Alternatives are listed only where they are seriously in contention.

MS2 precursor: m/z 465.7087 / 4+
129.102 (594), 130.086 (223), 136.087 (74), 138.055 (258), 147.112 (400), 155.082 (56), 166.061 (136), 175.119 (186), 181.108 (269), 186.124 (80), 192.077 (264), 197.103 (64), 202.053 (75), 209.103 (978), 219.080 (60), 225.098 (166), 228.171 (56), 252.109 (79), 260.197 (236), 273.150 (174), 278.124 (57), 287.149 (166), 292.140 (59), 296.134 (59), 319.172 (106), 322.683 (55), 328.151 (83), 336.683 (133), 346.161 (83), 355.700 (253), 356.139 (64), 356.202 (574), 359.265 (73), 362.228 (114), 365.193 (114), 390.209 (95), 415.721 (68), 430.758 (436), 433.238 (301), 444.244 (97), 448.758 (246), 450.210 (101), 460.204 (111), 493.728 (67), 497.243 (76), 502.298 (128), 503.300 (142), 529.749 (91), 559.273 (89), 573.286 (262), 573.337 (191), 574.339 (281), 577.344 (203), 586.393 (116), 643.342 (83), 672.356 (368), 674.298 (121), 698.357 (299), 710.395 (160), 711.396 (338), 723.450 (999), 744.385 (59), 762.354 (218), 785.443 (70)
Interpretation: KVTDDDEASHPQM[Oxidation]AGSR
Assignment confidence: probable, 90%
Runners-up: none
Monoisotopic mass: 1858.8116 Da
Precursor mass error: -3.1 ppm
Share of listed intensity explained: 12%
Bonds covered: 10 of 16
Residues the ladder does not order: K1-V2, T3-D4, E7-A8, P11-M13, G15-S16
Explained peaks:
175.119 y1
228.171 b2
319.172 y3
390.209 y4
444.244 b4
450.210 y8(2+)
493.728 y9(2+)
559.273 b5
674.298 b6
698.357 y7-CH4SO
762.354 y7
Likely co-fragmented peptide: AHHNIVLK [z=2] - y1 147.112, b2 209.103, y2 260.197, b3 346.161, y3 359.265, b4 460.204, b5 573.286, y5 586.393, b6 672.356, y6 723.450, b7 785.443

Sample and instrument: Sample source (organism): Marchantia polymorpha. The proteins underwent trypsin digestion. Which instrument and fragmentation? Orbitrap Exploris 480 and HCD.